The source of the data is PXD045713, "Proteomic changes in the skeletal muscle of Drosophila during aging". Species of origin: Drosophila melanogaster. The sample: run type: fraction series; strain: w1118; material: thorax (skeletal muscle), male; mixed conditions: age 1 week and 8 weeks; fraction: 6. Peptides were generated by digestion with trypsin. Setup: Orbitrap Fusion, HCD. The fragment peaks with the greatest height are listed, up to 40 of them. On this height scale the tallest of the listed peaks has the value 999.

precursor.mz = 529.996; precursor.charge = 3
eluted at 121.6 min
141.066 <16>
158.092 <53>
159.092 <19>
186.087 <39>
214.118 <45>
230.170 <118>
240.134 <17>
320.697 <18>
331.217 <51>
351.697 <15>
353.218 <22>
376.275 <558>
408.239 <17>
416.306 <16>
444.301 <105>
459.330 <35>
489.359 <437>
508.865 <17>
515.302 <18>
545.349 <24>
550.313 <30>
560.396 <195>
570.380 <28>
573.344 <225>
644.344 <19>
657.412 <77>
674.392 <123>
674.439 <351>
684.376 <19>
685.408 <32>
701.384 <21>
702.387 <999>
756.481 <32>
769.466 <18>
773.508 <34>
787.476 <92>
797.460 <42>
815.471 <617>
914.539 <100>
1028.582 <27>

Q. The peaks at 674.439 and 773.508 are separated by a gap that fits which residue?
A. Here the gap is 99.069, a match for valine (V) with its residue mass of 99.068.

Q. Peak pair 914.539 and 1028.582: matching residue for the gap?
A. With a residue mass of 114.043, asparagine (N) matches the gap of 114.043.

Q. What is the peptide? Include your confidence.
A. [TMT6plex]-TIEELVNALK[TMT6plex] [0.99]

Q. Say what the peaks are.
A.
| m/z | ion |
|---|---|
| 158.092 | int(NA-CO) |
| 186.087 | int(NA) |
| 214.118 | int(VN) |
| 230.170 | intact tag |
| 331.217 | b1 |
| 376.275 | y1 |
| 416.306 | a2 |
| 444.301 | b2 |
| 489.359 | y2 |
| 545.349 | a3 |
| 560.396 | y3 |
| 573.344 | b3 |
| 657.412 | y4-NH3 |
| 674.392 | a4 |
| 674.439 | y4 |
| 684.376 | b4-H2O |
| 702.387 | b4 |
| 756.481 | y5-NH3 |
| 773.508 | y5 |
| 787.476 | a5 |
| 797.460 | b5-H2O |
| 815.471 | b5 |
| 914.539 | b6 |
| 1028.582 | b7 |

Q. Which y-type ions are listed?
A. y1, y2, y3, y4 and y5.

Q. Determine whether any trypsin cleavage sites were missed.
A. No.